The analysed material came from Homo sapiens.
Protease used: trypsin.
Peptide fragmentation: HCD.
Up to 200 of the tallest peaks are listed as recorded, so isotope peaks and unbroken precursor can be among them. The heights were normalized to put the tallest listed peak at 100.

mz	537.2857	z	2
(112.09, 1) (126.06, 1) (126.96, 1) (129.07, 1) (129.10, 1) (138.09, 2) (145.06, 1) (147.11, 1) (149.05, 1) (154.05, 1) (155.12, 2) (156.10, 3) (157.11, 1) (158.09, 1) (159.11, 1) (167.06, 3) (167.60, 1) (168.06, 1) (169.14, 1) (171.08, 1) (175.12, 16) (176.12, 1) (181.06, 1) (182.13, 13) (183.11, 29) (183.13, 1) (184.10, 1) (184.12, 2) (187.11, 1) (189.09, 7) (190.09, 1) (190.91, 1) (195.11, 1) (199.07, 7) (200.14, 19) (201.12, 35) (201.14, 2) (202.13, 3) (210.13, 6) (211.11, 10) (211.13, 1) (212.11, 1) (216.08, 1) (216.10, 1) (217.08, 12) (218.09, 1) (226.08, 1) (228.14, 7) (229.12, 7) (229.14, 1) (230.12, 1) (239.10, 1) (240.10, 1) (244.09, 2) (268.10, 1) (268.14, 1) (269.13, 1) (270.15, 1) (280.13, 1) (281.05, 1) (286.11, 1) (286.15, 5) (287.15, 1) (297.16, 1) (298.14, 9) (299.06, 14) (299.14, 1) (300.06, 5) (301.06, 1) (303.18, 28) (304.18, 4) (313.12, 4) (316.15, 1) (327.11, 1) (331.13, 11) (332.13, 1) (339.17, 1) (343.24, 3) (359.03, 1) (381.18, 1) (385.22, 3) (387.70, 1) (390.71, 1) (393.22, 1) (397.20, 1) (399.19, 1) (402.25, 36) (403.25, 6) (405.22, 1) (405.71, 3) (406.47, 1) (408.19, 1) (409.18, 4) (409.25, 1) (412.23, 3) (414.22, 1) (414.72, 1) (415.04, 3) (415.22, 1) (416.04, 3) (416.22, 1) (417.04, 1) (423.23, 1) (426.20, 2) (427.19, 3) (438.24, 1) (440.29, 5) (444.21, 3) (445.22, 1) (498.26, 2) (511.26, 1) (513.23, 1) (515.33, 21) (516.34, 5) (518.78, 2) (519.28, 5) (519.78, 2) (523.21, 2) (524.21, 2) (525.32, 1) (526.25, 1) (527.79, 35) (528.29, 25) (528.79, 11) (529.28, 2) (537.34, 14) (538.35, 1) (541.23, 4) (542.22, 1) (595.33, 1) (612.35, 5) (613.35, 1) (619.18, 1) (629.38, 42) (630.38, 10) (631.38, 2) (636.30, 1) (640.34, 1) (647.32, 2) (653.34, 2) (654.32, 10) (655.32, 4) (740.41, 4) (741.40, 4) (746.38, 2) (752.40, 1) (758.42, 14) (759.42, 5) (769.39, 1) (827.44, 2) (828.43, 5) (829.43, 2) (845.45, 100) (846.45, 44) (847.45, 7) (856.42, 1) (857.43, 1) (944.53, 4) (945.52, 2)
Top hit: QVSENLVQR as its M+1 isotope 80%; Q[+0.9840]VSENLVQR 10%
Source protein: Breast cancer anti-estrogen resistance protein 3 (BCAR3, O75815); Taxon: Homo sapiens; Measured neutral mass: 1072.557 Da (M+1 peak)
Peak identities, taking the likeliest candidate: 175.12 -> y1; 303.18 -> y2; 402.25 -> y3; 515.33 -> y4; 629.38 -> y5; 758.42 -> y6; 845.45 -> y7; 423.23 -> y7^2; 944.53 -> y8; 228.14 -> b2; 444.21 -> b4; 157.11 -> y1-H2O; 158.09 -> y1-NH3; 286.15 -> y2-NH3; 385.22 -> y3-NH3; 612.35 -> y5-NH3; 740.41 -> y6-H2O; 741.40 -> y6-NH3; 827.44 -> y7-H2O; 828.43 -> y7-NH3; 414.22 -> y7-H2O^2; 210.13 -> b2-H2O; 211.11 -> b2-NH3; 297.16 -> b3-H2O; 298.14 -> b3-NH3; 426.20 -> b4-H2O; 427.19 -> b4-NH3; 541.23 -> b5-NH3; 654.32 -> b6-NH3; 752.40 -> b7-H2O; 200.14 -> a2; 416.22 -> a4; 527.79 -> p-H2O^2; 159.11 -> int VS-CO; 187.11 -> int VS; 189.09 -> int SE-CO; 199.07 -> int SE-H2O; 216.10 -> int EN-CO; 217.08 -> int SE; 226.08 -> int EN-H2O; 244.09 -> int EN; 313.12 -> int SEN-H2O; 316.15 -> int VSE; 331.13 -> int SEN; 112.09 -> imm(R-NH3); 176.12 -> y1+i; 190.09 -> int SE-CO+i; 201.14 -> a2+i; 211.13 -> b2-H2O+i; 212.11 -> b2-NH3+i; 218.09 -> int SE+i; 229.14 -> b2+i; 287.15 -> y2-NH3+i; 299.14 -> b3-NH3+i; 304.18 -> y2+i; 332.13 -> int SEN+i; 403.25 -> y3+i; 445.22 -> b4+i; 516.34 -> y4+i; 528.29 -> p-H2O^2+i; 528.79 -> p-H2O^2+2i; 613.35 -> y5-NH3+i; 630.38 -> y5+i; 631.38 -> y5+2i; 655.32 -> b6-NH3+i; 759.42 -> y6+i; 829.43 -> y7-NH3+i; 846.45 -> y7+i; 847.45 -> y7+2i